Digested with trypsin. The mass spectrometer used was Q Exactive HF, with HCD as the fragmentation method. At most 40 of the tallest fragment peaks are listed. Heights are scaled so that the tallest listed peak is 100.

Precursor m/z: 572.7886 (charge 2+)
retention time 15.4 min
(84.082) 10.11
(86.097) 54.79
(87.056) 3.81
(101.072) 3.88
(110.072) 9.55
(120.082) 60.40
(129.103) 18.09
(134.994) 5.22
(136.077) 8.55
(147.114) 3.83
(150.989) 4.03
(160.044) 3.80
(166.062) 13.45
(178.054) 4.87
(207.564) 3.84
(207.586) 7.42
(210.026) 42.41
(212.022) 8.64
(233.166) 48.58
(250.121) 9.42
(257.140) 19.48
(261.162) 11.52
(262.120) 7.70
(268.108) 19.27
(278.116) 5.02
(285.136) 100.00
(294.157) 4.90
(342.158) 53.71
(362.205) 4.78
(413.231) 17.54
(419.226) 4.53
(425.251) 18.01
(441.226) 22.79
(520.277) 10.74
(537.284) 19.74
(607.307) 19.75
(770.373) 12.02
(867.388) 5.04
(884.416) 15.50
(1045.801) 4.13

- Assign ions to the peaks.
  147.11	y1 +K
362.21	y3 +SQ
419.23	y4 +G
520.28	y5 +T
607.31	y6 +S
770.37	y7 +Y
884.42	y8 +N
261.16	b2 +LF
129.10	y1-H2O
867.39	y8-NH3
233.17	a2
84.08	imm K-NH3
86.10	imm L/I
87.06	imm N
101.07	imm Q
120.08	imm F
136.08	imm Y

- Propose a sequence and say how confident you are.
  LFNYSTGSQK
Probability: 0.99
Also possible: none close

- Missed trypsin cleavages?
  No.

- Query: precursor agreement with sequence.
  The calculated m/z is 572.7853, so the error is +5.8 ppm.